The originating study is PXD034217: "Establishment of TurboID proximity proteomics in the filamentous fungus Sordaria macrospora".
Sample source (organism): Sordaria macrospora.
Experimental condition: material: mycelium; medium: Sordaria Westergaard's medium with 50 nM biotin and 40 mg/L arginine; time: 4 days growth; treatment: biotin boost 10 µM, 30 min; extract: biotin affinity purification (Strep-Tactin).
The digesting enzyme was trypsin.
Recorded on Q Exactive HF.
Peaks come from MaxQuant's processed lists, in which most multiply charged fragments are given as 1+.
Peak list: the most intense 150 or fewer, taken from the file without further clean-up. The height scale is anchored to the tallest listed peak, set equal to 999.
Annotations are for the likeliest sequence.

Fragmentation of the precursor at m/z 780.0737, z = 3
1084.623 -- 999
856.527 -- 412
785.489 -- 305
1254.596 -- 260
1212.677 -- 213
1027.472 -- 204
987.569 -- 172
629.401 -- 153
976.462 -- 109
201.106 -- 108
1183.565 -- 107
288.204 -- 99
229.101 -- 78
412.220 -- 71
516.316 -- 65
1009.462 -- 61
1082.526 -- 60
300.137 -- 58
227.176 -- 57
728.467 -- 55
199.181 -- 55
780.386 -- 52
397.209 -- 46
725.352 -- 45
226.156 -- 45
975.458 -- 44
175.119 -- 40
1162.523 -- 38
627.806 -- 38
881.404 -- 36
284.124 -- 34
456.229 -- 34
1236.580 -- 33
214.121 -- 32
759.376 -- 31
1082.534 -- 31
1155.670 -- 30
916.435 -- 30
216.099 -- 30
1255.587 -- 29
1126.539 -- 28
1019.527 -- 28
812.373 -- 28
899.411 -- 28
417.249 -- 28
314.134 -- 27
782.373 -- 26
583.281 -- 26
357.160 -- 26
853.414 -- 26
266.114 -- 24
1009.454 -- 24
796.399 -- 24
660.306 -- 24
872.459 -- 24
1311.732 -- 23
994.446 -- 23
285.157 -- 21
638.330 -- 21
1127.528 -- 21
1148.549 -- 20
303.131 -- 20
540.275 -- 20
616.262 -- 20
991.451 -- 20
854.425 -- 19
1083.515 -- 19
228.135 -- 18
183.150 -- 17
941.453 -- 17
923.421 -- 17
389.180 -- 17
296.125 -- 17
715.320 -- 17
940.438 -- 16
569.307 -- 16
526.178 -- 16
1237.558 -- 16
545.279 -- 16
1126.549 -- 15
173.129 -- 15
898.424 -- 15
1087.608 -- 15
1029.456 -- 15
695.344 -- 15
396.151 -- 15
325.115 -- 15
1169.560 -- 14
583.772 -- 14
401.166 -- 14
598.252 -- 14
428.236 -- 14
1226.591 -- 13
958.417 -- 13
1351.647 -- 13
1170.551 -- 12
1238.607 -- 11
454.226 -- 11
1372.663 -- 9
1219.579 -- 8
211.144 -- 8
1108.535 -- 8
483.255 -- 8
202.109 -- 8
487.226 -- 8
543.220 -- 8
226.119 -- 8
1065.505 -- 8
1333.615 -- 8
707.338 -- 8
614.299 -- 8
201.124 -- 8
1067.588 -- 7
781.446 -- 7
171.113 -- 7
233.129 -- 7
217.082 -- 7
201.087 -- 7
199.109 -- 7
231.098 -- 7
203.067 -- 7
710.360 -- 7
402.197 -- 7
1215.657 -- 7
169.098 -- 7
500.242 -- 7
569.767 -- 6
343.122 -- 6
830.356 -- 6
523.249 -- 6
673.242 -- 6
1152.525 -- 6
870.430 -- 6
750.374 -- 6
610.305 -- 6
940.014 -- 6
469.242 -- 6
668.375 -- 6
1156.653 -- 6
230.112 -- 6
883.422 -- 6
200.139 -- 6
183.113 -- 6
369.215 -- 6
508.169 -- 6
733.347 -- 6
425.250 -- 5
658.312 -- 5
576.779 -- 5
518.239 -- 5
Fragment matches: int(AP) = 169.10; int(PT-CO) = 171.11; y1+ = 175.12; int(PT) = 199.11; int(KA) = 200.14; int(PM-CO) = 201.11; int(PM-CO) 13C = 202.11; int(DS) = 203.07; int(SQ) = 216.10; int(TD) = 217.08; int(GAP) = 226.12; b2+ = 226.16; int(QV) = 228.14; int(PM) = 229.10; int(ADP) = 284.12; int(QVG) = 285.16; y2+ = 288.20; int(DPT-H2O) = 296.13; int(APM) = 300.14; int(SSQ) = 303.13; int(DPT) = 314.13; int(GAPM) = 357.16; int(PTDS) = 401.17; int(SSQV) = 402.20; b4+ = 412.22; y3+ = 417.25; int(PMAGV) = 456.23; y4+ = 516.32; b12-H2O++ = 583.28; b12-NH3++ = 583.77; int(PTDSSQ) = 616.26; b13++ = 627.81; y5+ = 629.40; b7-H2O+ = 707.34; b7+ = 725.35; y6+ = 728.47; b15-NH3++ = 733.35; y7+ = 785.49; b8+ = 812.37; y8+ = 856.53; b9-H2O+ = 881.40; b9+ = 899.41; y9+ = 987.57; b10-H2O+ = 1009.46; b10+ = 1027.47; y10-NH3+ = 1067.59; y10+ = 1084.62; b11-H2O+ = 1108.54; b11+ = 1126.54; y11+ = 1155.67; b12+ = 1183.57; y12+ = 1212.68; b13-H2O+ = 1236.58; b13-NH3+ = 1237.56; b13+ = 1254.60; y13+ = 1311.73; b14+ = 1351.65
Match: PKADPTDSSQVGAPMAGVLVELR 0.99
PTMs: none
Share of listed intensity explained: 73%
Bonds covered: 18 of 22
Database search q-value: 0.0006
Protein match: Pyruvate carboxylase (SMACR_05967, A0A8S8ZUM7)
Species: Sordaria macrospora
Observed mass: 2337.199 Da
Order not shown by the fragments: P1-K2, A3-D4, P5-D7